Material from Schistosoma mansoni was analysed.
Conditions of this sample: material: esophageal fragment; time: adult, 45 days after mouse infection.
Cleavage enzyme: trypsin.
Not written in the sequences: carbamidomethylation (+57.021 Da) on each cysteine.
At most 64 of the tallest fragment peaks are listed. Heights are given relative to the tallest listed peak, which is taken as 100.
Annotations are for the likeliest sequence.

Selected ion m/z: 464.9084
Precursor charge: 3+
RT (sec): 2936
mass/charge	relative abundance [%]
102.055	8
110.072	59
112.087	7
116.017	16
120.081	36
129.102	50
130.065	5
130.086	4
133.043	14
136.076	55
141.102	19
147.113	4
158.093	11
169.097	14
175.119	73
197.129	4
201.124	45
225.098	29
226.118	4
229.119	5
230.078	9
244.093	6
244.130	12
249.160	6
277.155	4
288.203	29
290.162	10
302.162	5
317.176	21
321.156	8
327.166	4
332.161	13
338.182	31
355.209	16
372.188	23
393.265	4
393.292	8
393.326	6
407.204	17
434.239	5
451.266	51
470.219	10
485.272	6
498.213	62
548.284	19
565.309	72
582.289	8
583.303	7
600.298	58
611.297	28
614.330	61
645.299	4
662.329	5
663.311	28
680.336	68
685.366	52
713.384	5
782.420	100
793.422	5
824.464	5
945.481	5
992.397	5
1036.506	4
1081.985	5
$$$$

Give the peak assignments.
175.12 y1, 288.20 y2, 451.27 y3, 565.31 y4, 680.34 y5, 793.42 y6, 1036.51 y9, 229.12 b2, 600.30 b6, 713.38 b7, 158.09 y1-NH3, 434.24 y3-NH3, 548.28 y4-NH3, 662.33 y5-H2O, 663.31 y5-NH3, 332.16 y5-NH3²⁺, 582.29 b6-H2O, 201.12 a2, 230.08 int DN, 244.09 int DGA, 244.13 int KD, 249.16 int YL-CO, 277.16 int YL, 372.19 int KDGA, 112.09 Imm-R-NH3, 136.08 Imm-Y

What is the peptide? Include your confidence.
DLKDGALDNYLR (confidence 99%)

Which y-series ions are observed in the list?
y1, y2, y3, y4, y5, y6 and y9.

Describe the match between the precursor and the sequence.
m/z calculated: 464.9088. Resulting error: -0.8 ppm.